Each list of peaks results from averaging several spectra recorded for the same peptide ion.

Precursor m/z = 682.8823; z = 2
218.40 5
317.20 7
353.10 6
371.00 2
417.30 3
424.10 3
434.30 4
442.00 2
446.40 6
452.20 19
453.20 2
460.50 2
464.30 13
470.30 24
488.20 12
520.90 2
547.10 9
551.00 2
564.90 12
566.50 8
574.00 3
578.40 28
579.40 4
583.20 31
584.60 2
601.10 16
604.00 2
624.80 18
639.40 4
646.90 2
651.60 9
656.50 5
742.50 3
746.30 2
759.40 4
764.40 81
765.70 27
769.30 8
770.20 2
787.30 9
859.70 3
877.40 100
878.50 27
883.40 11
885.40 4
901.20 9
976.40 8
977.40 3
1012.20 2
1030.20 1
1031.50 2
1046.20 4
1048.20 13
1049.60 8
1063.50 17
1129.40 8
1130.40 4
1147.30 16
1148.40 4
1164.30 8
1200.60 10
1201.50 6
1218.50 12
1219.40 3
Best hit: SLTSVLWNFVAK (high, 99%)
Monoisotopic mass: 1363.7500 Da
Matched intensity: 68%
Bond coverage: 9 of 11
Protein: Nuclear membrane organization protein apq12 (apq12, O94353)
Protein positions: 2-13
Matched peaks: y7 (877.40) | y6 (764.40) | b6-H2O or y10++ (583.20) | y5 (578.40) | y7 isotope (878.50) | b5-H2O (470.30) | y9 (1063.50) | b6 (601.10) | b9 (1048.20) | y4 (464.30) | b11 (1218.50) | b5 (488.20) | b8-H2O (883.40) | b11-H2O (1200.60) | b8 (901.20) | b7 (787.30) | y8 (976.40) | b10-H2O (1129.40) | b7-H2O (769.30) | y3 (317.20) | y11++ (639.40) | y5 isotope (579.40) | a7 (759.40) | y8 isotope (977.40) | b11 isotope (1219.40) | b7-H2O isotope (770.20) | b9-NH3 (1031.50) | b4-H2O (371.00) | y6-H2O (746.30)

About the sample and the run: Sample source (organism): Schizosaccharomyces pombe. Fragmentation type: CID. Fragments were measured at unit resolution, so match them within 0.5 m/z.